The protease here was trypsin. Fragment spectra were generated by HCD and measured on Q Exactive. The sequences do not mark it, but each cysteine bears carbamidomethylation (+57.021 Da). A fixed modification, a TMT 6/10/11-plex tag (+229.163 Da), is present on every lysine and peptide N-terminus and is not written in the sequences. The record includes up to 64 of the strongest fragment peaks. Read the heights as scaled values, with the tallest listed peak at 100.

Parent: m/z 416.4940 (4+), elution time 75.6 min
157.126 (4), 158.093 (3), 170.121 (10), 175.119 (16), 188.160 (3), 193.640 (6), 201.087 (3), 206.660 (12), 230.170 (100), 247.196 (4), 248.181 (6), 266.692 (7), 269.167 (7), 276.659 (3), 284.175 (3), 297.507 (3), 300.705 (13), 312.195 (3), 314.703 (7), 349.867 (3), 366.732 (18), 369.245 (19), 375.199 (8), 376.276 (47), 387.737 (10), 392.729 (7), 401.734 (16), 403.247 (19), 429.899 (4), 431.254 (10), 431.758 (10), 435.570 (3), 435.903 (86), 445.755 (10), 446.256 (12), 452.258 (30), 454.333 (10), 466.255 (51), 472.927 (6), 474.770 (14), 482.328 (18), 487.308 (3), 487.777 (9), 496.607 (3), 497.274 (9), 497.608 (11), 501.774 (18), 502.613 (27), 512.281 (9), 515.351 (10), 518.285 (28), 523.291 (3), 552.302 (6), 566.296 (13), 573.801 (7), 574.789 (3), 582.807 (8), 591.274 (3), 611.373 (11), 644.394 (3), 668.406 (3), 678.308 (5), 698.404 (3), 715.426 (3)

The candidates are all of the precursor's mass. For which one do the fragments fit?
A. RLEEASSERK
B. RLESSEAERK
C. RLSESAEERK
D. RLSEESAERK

It's B: RLESSEAERK.

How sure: confident
Interpreted peaks:
  376.28 y1+ +K
  266.69 y2++ +R
  366.73 y4++ +AE
  431.25 y5++ +E
  474.77 y6++ +S
  518.29 y7++ +S
  582.81 y8++ +E
  193.64 b1++ +R
  314.70 b3++ +LE
  715.43 b4+ +S
  401.73 b5++ +S
  466.26 b6++ +E
  501.77 b7++ +A
  566.30 b8++ +E
  429.90 b9+++ +R
  515.35 y2-NH3+
  644.39 y3-NH3+
  573.80 y8-H2O++
  482.33 b2-NH3+
  611.37 b3-NH3+
  698.40 b4-NH3+
  392.73 b5-H2O++
  230.17 tag ion
  431.76 y5++ 13C